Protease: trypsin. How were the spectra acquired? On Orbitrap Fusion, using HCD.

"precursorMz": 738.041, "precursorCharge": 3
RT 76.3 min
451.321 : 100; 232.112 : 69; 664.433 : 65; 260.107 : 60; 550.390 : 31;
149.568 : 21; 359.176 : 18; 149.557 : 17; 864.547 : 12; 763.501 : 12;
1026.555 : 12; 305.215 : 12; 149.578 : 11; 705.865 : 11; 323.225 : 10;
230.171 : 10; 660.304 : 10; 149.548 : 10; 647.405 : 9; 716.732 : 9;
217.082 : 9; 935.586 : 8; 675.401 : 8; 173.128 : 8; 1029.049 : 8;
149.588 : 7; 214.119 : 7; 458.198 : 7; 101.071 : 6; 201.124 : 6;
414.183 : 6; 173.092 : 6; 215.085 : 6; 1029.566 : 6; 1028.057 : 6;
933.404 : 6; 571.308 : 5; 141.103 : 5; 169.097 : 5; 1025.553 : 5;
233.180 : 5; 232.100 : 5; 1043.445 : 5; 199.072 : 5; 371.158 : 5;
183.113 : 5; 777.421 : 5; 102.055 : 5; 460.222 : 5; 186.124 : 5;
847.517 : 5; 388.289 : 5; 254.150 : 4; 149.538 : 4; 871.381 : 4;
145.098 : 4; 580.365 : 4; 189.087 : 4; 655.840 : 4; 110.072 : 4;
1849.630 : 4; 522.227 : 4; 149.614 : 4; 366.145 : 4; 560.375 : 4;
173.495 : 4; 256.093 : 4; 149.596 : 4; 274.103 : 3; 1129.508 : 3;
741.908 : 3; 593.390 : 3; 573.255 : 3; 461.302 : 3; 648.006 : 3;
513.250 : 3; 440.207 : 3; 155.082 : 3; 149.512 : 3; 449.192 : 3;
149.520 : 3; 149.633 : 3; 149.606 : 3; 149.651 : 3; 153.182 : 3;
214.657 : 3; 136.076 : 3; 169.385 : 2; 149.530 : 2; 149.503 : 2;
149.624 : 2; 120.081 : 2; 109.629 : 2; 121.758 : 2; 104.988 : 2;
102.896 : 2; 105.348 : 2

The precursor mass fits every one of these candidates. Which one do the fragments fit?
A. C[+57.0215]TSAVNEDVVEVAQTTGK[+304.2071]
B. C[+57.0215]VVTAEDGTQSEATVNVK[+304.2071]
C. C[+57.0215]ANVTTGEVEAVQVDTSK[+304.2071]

Answer: B (C[+57.0215]VVTAEDGTQSEATVNVK[+304.2071]). b and y ions matched to peaks: 2 for A, 12 for B and 2 for C.

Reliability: very high, 99%
Peaks accounted for: 101.071 -> imm(Q), 102.055 -> imm(E), 145.098 -> int. TA-CO, 155.082 -> int. TA-H2O, 173.092 -> int. TA, 173.128 -> int. VT-CO, 183.113 -> int. VT-H2O, 186.124 -> int. VN-CO, 189.087 -> int. SE-CO, 199.072 -> int. SE-H2O, 201.124 -> int. VT, 214.119 -> int. VN, 217.082 -> int. SE, 232.112 -> a2, 256.093 -> int. DGT-H2O, 260.107 -> b2, 274.103 -> int. DGT, 305.215 -> cleaved tag, 359.176 -> b3, 451.321 -> y1, 460.222 -> b4, 513.250 -> b5-H2O, 550.390 -> y2, 647.405 -> y3-NH3, 660.304 -> b6, 664.433 -> y3, 763.501 -> y4, 847.517 -> y5-NH3, 864.547 -> y5, 933.404 -> b9, 935.586 -> y6, 1026.555 -> y17(2+), 1043.445 -> b10-H2O